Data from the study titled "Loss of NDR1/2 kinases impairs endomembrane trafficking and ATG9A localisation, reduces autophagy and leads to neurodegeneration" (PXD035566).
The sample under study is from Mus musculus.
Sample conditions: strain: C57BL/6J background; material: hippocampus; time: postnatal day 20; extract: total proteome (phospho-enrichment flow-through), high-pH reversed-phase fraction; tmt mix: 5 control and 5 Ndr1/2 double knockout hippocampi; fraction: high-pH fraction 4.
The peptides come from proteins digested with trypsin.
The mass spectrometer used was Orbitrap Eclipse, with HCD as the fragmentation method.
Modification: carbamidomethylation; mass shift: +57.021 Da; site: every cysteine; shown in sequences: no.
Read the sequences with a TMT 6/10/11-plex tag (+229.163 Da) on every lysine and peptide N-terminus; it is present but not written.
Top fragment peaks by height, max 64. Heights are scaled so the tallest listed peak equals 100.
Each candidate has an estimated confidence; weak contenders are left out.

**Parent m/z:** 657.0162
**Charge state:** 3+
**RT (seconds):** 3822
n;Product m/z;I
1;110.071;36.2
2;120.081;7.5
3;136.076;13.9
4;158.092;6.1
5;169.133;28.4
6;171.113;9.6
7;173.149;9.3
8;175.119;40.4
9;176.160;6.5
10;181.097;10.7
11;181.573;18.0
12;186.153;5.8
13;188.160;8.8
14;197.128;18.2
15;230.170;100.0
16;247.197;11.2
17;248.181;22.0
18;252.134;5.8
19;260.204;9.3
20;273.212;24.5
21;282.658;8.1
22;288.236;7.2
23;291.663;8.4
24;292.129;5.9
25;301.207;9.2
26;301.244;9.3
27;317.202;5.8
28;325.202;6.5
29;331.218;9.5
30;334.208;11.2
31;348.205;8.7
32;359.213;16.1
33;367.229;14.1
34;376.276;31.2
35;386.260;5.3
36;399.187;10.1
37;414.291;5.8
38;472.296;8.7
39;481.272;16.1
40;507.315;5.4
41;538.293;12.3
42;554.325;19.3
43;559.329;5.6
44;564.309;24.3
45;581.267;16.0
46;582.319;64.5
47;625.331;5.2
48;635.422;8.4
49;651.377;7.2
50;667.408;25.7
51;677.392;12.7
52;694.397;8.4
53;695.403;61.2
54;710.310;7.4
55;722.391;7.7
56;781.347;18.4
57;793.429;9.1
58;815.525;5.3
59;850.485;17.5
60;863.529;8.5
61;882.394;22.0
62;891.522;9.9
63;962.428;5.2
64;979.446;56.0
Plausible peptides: no peptide assigned